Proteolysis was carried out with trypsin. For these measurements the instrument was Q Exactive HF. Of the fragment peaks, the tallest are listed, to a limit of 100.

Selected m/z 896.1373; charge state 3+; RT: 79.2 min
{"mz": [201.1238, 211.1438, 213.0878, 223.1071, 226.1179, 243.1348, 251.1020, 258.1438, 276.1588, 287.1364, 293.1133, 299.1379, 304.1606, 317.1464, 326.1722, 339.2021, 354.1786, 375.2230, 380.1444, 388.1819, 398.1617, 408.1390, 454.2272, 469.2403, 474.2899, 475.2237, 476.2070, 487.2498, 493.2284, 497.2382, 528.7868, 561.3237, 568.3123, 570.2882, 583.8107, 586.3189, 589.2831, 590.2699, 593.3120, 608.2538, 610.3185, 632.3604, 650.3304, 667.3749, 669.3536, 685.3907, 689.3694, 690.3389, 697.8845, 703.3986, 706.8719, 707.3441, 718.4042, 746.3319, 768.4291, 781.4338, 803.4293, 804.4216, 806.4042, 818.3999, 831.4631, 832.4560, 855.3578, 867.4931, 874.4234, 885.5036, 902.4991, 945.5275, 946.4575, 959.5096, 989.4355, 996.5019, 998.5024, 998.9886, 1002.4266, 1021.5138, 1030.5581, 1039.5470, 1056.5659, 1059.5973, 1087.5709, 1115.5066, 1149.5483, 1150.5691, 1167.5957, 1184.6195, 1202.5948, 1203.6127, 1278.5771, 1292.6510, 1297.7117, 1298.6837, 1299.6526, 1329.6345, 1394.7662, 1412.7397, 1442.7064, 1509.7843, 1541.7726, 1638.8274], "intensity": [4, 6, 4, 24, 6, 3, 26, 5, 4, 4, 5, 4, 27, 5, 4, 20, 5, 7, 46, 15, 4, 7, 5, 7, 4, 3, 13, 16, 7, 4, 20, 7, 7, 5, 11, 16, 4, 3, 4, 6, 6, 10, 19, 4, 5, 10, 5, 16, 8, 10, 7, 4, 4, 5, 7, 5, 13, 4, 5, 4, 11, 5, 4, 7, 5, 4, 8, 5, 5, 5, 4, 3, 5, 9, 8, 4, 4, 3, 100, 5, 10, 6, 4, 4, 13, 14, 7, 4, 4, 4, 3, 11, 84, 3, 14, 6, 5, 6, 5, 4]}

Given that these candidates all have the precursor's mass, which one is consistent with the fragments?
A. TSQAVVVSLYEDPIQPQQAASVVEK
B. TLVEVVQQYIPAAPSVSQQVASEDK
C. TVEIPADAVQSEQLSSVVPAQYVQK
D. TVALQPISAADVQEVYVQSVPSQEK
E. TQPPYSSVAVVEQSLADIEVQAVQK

Selected: A, TSQAVVVSLYEDPIQPQQAASVVEK. b and y ions with a match: 23 for A, 1 for B, 1 for C, 3 for D and 0 for E.

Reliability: 0.99
Marked peaks: y2-H2O = 258.1438; y2 = 276.1588; internal SQA = 287.1364; b3-H2O = 299.1379; b3 = 317.1464; internal DPI = 326.1722; internal PIQ = 339.2021; internal QPQ = 354.1786; y3 = 375.2230; b4 = 388.1819; internal YED = 408.1390; internal DPIQ = 454.2272; b5-H2O = 469.2403; y4 = 474.2899; b5 = 487.2498; internal SLYE = 493.2284; y10^2+ = 528.7868; y5 = 561.3237; b6-H2O = 568.3123; y11-H2O^2+ = 583.8107; b6 = 586.3189; y6 = 632.3604; b7-H2O = 667.3749; b7 = 685.3907; y13-NH3^2+ = 689.3694; y13^2+ = 697.8845; y7 = 703.3986; y8 = 831.4631; b9-H2O = 867.4931; b9 = 885.5036; y9 = 959.5096; b10-H2O = 1030.5581; y10-NH3 = 1039.5470; y10 = 1056.5659; y11-NH3 = 1167.5957; y11 = 1184.6195; b12 = 1292.6510; y12 = 1297.7117; y13 = 1394.7662; y14 = 1509.7843; y15 = 1638.8274